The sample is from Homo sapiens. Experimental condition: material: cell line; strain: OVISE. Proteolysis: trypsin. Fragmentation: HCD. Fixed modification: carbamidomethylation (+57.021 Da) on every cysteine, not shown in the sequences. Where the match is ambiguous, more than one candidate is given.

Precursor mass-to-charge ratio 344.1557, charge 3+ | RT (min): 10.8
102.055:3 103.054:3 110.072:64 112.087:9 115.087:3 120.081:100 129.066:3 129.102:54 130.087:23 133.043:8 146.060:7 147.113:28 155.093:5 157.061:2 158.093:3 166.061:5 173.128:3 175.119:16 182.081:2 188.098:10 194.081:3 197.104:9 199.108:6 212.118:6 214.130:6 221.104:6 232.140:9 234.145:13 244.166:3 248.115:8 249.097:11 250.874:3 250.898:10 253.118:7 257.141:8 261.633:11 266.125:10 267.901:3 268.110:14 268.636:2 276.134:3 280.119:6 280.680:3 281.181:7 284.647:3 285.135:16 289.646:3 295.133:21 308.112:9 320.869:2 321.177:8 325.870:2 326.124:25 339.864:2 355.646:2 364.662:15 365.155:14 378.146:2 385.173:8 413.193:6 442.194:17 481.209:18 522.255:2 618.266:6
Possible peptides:
1. FHQHCSSK: 99%
Molecular formula: C43H63N15O13S; Precursor mass error: +0.2 ppm; Matched intensity: 62%; Cleavages seen: 7 of 7; Order not shown by the fragments: none
Assigned peaks: 110.072 (imm. H), 120.081 (imm. F), 129.102 (y1-H2O), 130.087 (y1-NH3), 133.043 (imm. C(cam)), 147.113 (y1), 234.145 (y2), 257.141 (a2), 266.125 (internal HQ), 285.135 (b2), 295.133 (y7+++), 321.177 (y3), 355.646 (b5++), 364.662 (y6-H2O++), 365.155 (y6-NH3++), 413.193 (b3), 442.194 (y7++), 481.209 (y4), 618.266 (y5)